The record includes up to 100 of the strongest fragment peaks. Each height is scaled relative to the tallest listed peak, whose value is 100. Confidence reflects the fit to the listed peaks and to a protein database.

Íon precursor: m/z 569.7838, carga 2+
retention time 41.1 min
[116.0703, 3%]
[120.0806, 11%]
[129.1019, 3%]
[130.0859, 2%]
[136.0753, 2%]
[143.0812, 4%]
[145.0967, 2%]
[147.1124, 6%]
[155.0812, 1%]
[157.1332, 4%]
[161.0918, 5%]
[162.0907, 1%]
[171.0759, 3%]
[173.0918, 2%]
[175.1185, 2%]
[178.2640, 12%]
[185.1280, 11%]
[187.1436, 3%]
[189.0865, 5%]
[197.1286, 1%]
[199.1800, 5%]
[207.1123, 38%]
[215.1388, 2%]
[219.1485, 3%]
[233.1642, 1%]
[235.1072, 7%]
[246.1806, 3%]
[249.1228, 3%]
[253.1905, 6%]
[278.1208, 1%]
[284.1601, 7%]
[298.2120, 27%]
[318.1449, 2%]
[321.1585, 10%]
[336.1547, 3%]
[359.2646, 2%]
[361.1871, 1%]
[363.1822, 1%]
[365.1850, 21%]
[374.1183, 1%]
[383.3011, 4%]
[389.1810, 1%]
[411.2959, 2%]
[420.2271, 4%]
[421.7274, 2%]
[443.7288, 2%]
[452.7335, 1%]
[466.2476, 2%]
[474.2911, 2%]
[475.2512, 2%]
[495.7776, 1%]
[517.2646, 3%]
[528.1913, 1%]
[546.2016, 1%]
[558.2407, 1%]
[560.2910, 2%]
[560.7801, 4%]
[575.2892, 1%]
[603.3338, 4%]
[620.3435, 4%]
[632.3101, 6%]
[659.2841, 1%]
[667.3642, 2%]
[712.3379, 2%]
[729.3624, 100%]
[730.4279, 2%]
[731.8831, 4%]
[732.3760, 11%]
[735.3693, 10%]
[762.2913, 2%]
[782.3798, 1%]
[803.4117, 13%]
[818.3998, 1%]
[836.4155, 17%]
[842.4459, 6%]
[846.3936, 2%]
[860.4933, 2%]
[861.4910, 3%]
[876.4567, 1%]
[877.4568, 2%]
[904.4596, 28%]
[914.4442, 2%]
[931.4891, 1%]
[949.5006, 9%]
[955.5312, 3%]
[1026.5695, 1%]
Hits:
  SFTAEEDIVK [0.99]
Chemical formula: C50H79N11O19
Theoretical neutral mass: 1137.5554 Da
Mass error: -2.0 ppm
Matched intensity: 30%
Bonds covered: 8 of 9
Source protein: AP-3 complex subunit beta (AP3B2, A0A2I3LMT2)
Residues: 571-580
Measured neutral mass: 1137.553 Da
Stretches of unproven order: S1-F2
Fragment ions:
120.08  Imm-F
129.10  y1-H2O
130.09  y1-NH3
147.11  y1
207.11  a2
235.11  b2
246.18  y2
318.14  b3-H2O
336.15  b3
359.26  y3
374.12  internal EED
389.18  b4-H2O
443.73  y8-H2O++
452.73  y8++
474.29  y4
517.26  y9-H2O++
560.78  p-H2O++
603.33  y5
732.38  y6
762.29  b7-H2O
803.41  y7
904.46  y8
Further peaks fit a co-eluting peptide: LAIIPGGGGTQR (2+, m/z 570.33): y1 175.12, b2 185.13, b3 298.21, b4 411.30, y6 575.29, y7 632.31, y8 729.36, y9 842.45, y10 955.53, y11 1026.57

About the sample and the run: Sample details: organism: Papio (baboon). Cleavage enzyme: trypsin. Mass spectrometer: Orbitrap Fusion Lumos. Fragmentation method: HCD.